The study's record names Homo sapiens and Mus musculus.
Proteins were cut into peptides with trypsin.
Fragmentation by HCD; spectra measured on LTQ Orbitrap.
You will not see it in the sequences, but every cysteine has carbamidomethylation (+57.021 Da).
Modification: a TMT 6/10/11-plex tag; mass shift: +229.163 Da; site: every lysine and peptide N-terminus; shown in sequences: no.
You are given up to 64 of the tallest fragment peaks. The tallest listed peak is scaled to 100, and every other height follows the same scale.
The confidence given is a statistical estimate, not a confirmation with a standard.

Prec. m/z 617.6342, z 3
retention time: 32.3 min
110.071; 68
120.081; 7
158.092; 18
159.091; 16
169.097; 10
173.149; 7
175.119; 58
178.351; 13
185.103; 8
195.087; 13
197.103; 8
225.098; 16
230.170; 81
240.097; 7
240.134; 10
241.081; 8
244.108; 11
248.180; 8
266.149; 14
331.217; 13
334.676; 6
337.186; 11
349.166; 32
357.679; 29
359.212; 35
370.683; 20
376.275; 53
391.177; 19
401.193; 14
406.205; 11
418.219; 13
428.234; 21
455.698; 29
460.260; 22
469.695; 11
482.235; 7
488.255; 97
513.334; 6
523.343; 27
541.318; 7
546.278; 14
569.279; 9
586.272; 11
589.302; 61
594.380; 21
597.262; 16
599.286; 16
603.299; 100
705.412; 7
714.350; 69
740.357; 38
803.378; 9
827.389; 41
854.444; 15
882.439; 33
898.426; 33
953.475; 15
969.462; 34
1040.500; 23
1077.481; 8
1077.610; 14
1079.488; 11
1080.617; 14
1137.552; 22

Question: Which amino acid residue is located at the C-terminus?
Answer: Arginine [R].

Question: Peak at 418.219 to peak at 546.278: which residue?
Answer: The two peaks differ by 128.059; this matches glutamine (Q), residue mass 128.059.

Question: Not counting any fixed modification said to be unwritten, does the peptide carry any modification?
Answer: No, none.

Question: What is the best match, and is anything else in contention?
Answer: EEEPPAAASHGQGWR, very high, 99%

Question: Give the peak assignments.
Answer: imm. H (110.071), y1-NH3 (158.092), imm. W (159.091), PA internal (169.097), y1 (175.119), HG internal (195.087), SH-CO internal (197.103), SH internal (225.098), whole tag (230.170), PAA internal (240.134), GW internal (244.108), PPA internal (266.149), a1 (331.217), PPAA internal (337.186), b1 (359.212), y6++ (370.683), y3-NH3 (401.193), y3 (418.219), a2 (460.260), b2 (488.255), y4 (546.278), y11++ (569.279), y5-NH3 (586.272), a3 (589.302), b3-H2O (599.286), y5 (603.299), b4 (714.350), y6 (740.357), y7 (827.389), a6 (854.444), b6 (882.439), y8 (898.426), b7 (953.475), y9 (969.462), y10 (1040.500), y11 (1137.552)

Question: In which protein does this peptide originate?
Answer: Isoform 3 of Seipin (BSCL2, Q96G97-4, Homo sapiens), residues 28 to 42.